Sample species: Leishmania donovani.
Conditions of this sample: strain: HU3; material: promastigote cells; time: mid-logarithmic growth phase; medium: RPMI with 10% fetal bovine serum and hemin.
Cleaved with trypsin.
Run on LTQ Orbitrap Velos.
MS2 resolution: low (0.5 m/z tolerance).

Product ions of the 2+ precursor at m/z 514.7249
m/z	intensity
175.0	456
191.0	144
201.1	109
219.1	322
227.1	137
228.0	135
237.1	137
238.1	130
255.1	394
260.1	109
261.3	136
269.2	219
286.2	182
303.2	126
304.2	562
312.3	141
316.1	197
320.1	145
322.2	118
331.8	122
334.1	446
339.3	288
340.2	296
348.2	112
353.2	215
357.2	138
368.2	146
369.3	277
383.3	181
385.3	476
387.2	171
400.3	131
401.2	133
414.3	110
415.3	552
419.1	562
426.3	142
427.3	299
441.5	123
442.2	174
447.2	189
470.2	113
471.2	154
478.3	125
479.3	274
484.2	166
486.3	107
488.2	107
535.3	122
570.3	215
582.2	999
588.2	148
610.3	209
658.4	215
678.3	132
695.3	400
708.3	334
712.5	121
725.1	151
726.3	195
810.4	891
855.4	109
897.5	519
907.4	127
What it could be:
- MSDLYDER	high, 99%
Modifications: none
Formula: C42H65N11O17S
Error: +7.0 ppm
Observed mass: 1027.435 Da
What each peak is: y1+ (175.0); a2+ (191.0); b2-H2O+ (201.1); b2+ (219.1); y2+ (304.2); b3-H2O+ (316.1); b3+ (334.1); y3-H2O+ (401.2); y3+ (419.1); b4+ (447.2); y4+ (582.2); b5+ (610.3); y5+ (695.3); y6+ (810.4); y7+ (897.5)